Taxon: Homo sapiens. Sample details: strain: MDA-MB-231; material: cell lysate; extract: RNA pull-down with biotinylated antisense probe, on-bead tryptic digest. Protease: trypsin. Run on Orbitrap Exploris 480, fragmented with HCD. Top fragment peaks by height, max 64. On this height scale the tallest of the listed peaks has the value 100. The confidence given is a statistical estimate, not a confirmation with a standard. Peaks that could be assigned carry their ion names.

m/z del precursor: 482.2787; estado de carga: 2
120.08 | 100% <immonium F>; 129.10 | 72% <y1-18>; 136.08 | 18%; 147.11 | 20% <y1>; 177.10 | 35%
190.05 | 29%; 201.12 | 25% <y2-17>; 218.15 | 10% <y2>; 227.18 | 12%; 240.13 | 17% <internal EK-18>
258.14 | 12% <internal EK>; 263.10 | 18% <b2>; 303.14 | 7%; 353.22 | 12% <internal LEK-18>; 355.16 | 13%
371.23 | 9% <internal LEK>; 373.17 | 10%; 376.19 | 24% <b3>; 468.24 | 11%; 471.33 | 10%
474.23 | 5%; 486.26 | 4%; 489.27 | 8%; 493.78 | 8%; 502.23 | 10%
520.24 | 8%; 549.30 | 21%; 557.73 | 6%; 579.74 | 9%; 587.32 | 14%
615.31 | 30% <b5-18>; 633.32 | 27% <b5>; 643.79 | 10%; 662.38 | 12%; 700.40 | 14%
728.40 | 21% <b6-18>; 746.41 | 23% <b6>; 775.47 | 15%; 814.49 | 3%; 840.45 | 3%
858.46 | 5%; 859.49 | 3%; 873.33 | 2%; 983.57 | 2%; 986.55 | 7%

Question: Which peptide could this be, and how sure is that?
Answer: {"DFLEKIAK": "95%"}

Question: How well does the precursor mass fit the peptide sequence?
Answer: Theory gives m/z 482.2791; the error is then -0.9 ppm.

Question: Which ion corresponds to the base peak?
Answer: The ion immonium F gives the peak at m/z 120.08; it corresponds to the immonium ion of phenylalanine.

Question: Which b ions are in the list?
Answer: b2, b3, b5 and b6.

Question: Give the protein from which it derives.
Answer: RNA polymerase II subunit A C-terminal domain phosphatase (CTDP1, Q9Y5B0), residues 231 to 238.